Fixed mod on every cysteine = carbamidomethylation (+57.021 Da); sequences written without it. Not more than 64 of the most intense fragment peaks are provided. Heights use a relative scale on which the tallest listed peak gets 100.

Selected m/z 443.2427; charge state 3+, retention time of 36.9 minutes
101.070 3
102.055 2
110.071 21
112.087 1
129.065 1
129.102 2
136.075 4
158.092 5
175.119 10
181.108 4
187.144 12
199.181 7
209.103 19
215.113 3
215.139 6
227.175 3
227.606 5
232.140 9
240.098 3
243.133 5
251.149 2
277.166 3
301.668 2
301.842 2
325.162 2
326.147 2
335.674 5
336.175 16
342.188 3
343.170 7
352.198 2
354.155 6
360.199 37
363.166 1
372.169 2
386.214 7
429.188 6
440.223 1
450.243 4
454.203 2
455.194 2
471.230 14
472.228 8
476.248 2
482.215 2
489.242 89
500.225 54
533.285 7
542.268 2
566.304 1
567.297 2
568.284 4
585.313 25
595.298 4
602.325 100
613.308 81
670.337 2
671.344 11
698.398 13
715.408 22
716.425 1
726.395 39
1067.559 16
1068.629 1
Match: HAYGALLLEQGR
Match confidence: 99%
Alternative assignments: n/a
Modifications: none
Theoretical neutral mass: 1326.7044 Da
Mass error: +1.4 ppm
Protein: TPR domain protein (SMACR_09518, A0A8S8ZQ85)
Protein's organism: Sordaria macrospora
Measured neutral mass: 1326.706 Da
Peak identities:
101.070 3 Imm-Q
102.055 2 Imm-E
110.071 21 Imm-H
112.087 1 Imm-R-NH3
129.065 1 internal GA
129.102 2 ?
136.075 4 Imm-Y
158.092 5 y1-NH3+
175.119 10 y1+
181.108 4 a2+
187.144 12 ?
199.181 7 internal LL-CO
209.103 19 b2+
215.113 3 y2-NH3+
215.139 6 internal LE-CO
227.175 3 internal LL
227.606 5 ?
232.140 9 y2+
240.098 3 ?
243.133 5 internal LE
251.149 2 ?
277.166 3 ?
301.668 2 y5++
301.842 2 ?
325.162 2 ?
326.147 2 ?
335.674 5 ?
336.175 16 ?
342.188 3 y3-H2O+
343.170 7 y3-NH3+
352.198 2 ?
354.155 6 b3-H2O+
360.199 37 y3+
363.166 1 internal AYGA
372.169 2 b3+
386.214 7 ?
429.188 6 b4+
440.223 1 ?
450.243 4 ?
454.203 2 ?
455.194 2 ?
471.230 14 y4-H2O+
472.228 8 a5+
476.248 2 ?
482.215 2 b5-H2O+
489.242 89 y4+
500.225 54 b5+
533.285 7 ?
542.268 2 ?
566.304 1 ?
567.297 2 ?
568.284 4 ?
585.313 25 a6+
595.298 4 b6-H2O+
602.325 100 y5+
613.308 81 b6+
670.337 2 ?
671.344 11 ?
698.398 13 a7+
715.408 22 y6+
716.425 1 ?
726.395 39 b7+
1067.559 16 ?
1068.629 1 ?

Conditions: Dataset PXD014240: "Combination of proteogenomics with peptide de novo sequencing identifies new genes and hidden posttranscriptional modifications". The sample was sourced from Sordaria macrospora. The sample: strain: R19027 (wild type); genotype: wild type; genome: PRJNA391581; material: mycelium; time: 7 days; medium: BMM liquid medium; method: trypsin digestion, pH 8. Cleaved with trypsin.